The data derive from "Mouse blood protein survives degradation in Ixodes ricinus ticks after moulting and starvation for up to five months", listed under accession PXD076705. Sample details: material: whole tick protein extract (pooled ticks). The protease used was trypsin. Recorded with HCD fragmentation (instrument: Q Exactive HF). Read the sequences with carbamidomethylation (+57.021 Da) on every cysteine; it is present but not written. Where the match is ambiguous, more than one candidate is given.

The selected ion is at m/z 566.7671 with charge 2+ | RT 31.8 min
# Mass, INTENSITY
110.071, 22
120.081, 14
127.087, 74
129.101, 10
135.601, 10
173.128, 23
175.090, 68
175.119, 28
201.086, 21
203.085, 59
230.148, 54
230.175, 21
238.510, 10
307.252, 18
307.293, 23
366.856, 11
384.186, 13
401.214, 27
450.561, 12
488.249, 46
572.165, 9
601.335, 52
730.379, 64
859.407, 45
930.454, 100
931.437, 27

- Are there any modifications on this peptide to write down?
  No.

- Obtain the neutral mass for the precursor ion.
  1131.520 Da, the result of (m/z minus 1.00728) times 2.

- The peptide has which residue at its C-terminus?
  Arginine (R)

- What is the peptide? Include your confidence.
  1) AMAEELSPER - 0.99

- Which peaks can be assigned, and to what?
  y1 (175.119); y3 (401.214); y4 (488.249); y5 (601.335); y6 (730.379); y7 (859.407); y8 (930.454); b2 (203.085); y3-NH3 (384.186); a2 (175.090); internal-AE (201.086)

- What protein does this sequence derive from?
  Putative cysteine s-methyltransferase (V5HKG8), residues 301 to 310 (other genes whose proteins hold it: 1).

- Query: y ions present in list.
  y1, y3, y4, y5, y6, y7 and y8.

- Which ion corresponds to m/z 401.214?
  mz=401.214; ion=y3; description=the last 3 residues (PER), charge 1+

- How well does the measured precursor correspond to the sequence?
  The error is -3.0 ppm relative to the theoretical m/z of 566.7688.